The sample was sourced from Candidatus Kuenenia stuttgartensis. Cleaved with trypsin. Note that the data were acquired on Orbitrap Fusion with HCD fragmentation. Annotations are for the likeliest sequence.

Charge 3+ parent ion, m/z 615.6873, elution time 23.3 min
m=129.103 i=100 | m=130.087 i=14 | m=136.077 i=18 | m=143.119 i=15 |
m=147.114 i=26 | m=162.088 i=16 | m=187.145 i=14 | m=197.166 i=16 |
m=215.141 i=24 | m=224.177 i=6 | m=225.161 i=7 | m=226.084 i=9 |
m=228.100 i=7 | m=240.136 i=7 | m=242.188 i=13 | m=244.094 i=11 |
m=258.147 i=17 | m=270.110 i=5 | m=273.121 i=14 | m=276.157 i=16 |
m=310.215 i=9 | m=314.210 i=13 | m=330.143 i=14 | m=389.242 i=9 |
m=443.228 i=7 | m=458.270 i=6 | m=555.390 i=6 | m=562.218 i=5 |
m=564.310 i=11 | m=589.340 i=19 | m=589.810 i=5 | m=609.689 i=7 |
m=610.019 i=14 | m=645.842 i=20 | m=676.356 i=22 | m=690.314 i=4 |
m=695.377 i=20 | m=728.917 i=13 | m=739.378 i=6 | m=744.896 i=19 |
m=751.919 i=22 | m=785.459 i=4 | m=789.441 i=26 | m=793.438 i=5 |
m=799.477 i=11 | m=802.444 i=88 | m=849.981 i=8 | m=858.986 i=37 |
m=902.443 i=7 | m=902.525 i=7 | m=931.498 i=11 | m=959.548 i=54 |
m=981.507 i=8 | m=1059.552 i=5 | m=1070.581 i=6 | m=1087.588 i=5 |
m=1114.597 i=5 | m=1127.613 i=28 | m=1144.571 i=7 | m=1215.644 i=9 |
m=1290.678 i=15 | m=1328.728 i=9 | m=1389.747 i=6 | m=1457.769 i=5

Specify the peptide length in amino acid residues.
It has 15 residues.

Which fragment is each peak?
147.114 is y1; 276.157 is y2; 389.242 is y3; 458.270 is y7^2; 1127.613 is y9; 564.310 is y9^2; 1290.678 is y10; 645.842 is y10^2; 1389.747 is y11; 695.377 is y11^2; 751.919 is y12^2; 802.444 is y13^2; 858.986 is y14^2; 242.188 is b2; 555.390 is b5; 728.917 is b12^2; 785.459 is b13^2; 849.981 is b14^2; 129.103 is y1-H2O; 130.087 is y1-NH3; 258.147 is y2-H2O; 793.438 is y13-H2O^2; 224.177 is b2-H2O; 225.161 is b2-NH3; 609.689 is parent-H2O^3; 610.019 is parent-NH3^3; 187.145 is internal-LT-CO; 215.141 is internal-LT; 314.210 is internal-TLV; 739.378 is internal-PDREIQ; 136.077 is immonium Y

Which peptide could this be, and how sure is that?
KLTLVYPDREIQIEK
Probability correct: 99%